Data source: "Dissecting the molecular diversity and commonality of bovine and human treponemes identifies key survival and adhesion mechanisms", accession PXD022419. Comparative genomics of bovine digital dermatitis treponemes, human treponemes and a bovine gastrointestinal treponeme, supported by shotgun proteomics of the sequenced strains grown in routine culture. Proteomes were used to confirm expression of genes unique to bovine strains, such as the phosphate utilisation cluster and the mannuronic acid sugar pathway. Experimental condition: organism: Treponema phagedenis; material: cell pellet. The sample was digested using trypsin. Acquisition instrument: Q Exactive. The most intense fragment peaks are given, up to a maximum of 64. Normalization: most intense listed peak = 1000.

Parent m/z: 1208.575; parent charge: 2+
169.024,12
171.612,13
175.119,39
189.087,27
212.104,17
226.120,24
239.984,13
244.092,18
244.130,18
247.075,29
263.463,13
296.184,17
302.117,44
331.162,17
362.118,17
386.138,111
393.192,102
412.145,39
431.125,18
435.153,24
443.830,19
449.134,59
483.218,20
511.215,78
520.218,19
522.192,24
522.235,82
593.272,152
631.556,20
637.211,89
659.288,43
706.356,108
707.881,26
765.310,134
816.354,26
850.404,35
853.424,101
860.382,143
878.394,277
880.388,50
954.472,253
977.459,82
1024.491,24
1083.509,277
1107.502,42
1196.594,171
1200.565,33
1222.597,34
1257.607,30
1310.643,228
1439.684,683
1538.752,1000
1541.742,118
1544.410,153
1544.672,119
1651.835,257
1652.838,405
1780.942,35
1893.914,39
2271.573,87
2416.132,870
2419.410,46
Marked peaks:
| m/z | ion |
|---|---|
| 175.119 | y1 |
| 393.192 | y3 |
| 522.235 | y4 |
| 593.272 | y5 |
| 706.356 | y6 |
| 853.424 | y7 |
| 954.472 | y8 |
| 1083.509 | y9 |
| 1196.594 | y10 |
| 1310.643 | y11 |
| 1439.684 | y12 |
| 1538.752 | y13 |
| 1651.835 | y14 |
| 189.087 | b2 |
| 435.153 | b4 |
| 522.192 | b5 |
| 637.211 | b6 |
| 765.310 | b7 |
| 878.394 | b8 |
| 977.459 | b9 |
| 302.117 | b3-H2O |
| 860.382 | b8-H2O |
| 850.404 | a8 |
| 2416.132 | prec |
| 244.092 | int(EN) |
| 244.130 | int(DK) |
| 247.075 | int(MD) |
| 331.162 | int(SDK) |
| 449.134 | int(MDSD) |
| 1652.838 | y14 isotope |
Rank 1: TSMDSDKIVENIETFLAEMSR
ID confidence: confident
Could also be: none found
Modifications: none
Theoretical neutral mass: 2415.1298 Da
Explained intensity: 81%
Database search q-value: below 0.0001
Neutral mass: 2415.135 Da
Order taken from the database: T1-S2, M3-D4, M19-S20